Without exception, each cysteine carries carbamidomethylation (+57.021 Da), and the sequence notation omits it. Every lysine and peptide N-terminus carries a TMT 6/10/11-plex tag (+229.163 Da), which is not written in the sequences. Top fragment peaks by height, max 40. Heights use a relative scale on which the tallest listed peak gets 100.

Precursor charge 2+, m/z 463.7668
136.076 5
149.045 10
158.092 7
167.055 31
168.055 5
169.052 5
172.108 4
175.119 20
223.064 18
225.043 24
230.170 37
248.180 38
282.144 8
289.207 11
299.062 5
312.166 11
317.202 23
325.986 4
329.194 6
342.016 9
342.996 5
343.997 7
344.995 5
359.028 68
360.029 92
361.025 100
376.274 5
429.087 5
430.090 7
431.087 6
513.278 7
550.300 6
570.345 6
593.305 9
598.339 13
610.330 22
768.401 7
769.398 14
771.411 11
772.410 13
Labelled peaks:
y1 +R: 175.12
y3 +PG: 329.19
y5 +PS: 513.28
y6 +P: 610.33
b1 +S: 317.20
b4 +PPS: 598.34
y1-NH3: 158.09
y3-NH3: 312.17
y6-NH3: 593.31
a1: 289.21
a4: 570.35
cleaved tag: 230.17
Rank 1: SPPSPGR
Chance of being right: 98%
Not ruled out: none in contention
Modified residues: only the fixed ones | Molecular formula: C37[13C]4H68N11[15N]O12 | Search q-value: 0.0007 | Order not shown by the fragments: P3-S4, P5-G6

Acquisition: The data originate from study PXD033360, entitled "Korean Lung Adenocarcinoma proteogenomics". The sample was prepared from Homo sapiens. Sample conditions: material: lung tissue; clinical group: never-smoker lung adenocarcinoma without EGFR or ALK alteration; extract: tryptic peptides, high-pH reversed-phase fraction, global proteome; fraction: 3. Enzyme: trypsin. Instrument and fragmentation method: Q Exactive, HCD.